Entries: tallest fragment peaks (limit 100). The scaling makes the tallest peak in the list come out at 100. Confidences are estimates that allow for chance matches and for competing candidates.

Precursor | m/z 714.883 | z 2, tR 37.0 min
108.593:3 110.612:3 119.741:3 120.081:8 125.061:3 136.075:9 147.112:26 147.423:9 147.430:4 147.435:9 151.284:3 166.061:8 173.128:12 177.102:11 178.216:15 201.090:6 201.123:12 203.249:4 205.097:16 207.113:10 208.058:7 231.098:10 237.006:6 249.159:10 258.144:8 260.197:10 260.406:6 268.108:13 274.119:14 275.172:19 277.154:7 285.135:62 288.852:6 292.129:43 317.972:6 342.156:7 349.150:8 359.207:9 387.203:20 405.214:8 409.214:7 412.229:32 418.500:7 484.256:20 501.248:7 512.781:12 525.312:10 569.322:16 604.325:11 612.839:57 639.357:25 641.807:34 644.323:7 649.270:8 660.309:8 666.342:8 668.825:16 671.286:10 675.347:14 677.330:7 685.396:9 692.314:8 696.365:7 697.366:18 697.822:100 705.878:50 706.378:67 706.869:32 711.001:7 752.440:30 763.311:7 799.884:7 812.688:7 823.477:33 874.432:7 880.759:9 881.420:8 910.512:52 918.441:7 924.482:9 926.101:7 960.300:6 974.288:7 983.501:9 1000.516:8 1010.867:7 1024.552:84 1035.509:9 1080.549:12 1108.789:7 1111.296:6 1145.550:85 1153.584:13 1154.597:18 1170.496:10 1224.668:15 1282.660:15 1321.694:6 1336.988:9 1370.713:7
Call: GFSLNSALNIHQK, 0.99
PTMs: none | Monoisotopic mass: 1427.7521 Da | Share of listed intensity explained: 47%
Peak annotations: imm(F) at 120.081; y1 at 147.112; SL-CO internal at 173.128; a2 at 177.102; SL internal at 201.123; b2 at 205.097; y2-NH3 at 258.144; b3-H2O at 274.119; y2 at 275.172; b3 at 292.129; b4-H2O at 387.203; b4 at 405.214; y3 at 412.229; b5-H2O at 501.248; y9++ at 512.781; y4 at 525.312; y10++ at 569.322; y11-NH3++ at 604.325; y11++ at 612.839; y5 at 639.357; b7 at 677.330; prec-H2O++ at 705.878; prec-H2O++ iso1 at 706.378; y6 at 752.440; y7 at 823.477; y8 at 910.512; b10-NH3 at 1000.516; y9 at 1024.552; b11 at 1154.597; y11 at 1224.668; b12 at 1282.660

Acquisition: Experimental condition: run type: standard. These are HCD spectra. These are synthetic peptides, not a digest.